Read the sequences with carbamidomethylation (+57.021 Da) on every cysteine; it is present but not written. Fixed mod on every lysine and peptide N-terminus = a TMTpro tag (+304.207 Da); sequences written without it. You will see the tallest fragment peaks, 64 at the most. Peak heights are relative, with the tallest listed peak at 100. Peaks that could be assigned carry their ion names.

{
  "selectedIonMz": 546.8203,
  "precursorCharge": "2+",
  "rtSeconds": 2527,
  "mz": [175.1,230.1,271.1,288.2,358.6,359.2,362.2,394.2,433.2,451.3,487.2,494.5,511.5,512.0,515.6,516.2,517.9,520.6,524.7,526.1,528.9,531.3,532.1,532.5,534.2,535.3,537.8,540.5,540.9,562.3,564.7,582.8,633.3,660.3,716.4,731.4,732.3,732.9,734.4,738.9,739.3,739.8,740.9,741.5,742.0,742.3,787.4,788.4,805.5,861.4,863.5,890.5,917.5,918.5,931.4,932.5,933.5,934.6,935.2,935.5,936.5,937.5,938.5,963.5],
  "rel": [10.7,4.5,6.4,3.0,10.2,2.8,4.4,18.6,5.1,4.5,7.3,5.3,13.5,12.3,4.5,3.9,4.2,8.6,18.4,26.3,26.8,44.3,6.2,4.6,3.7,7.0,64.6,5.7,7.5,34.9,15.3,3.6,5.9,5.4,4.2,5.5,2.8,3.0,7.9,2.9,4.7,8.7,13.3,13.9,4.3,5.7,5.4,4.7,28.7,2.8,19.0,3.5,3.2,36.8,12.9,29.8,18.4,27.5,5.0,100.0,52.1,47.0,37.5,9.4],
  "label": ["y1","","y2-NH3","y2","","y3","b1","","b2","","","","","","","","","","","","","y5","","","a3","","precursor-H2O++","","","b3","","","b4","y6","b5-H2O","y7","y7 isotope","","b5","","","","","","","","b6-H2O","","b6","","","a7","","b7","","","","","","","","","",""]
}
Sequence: GAEATALR - 99%
Mods: only the fixed ones | Molecular formula: C40[13C]7H82N12[15N]2O15 | Calculated monoisotopic mass: 1091.6260 Da | Precursor error: +0.1 ppm | Share of listed intensity explained: 31% | Bond coverage: 7 of 7 | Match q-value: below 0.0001 | From protein: CDP-glycosylpolyol phosphate:glycosylpolyol glycosylpolyolphosphotransferase (KY5_3162c, A0A291Q8Q4) | Protein's organism: Streptomyces formicae | Order not shown by the fragments: none

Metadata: Organism of origin: Streptomyces formicae. Sample details: material: whole-cell biomass; medium: SFM agar; time: 5 days growth. The proteins were cleaved with trypsin. Instrument: Orbitrap Eclipse (fragmentation by CID). Fragment masses are of low resolution, good to about 0.5 m/z.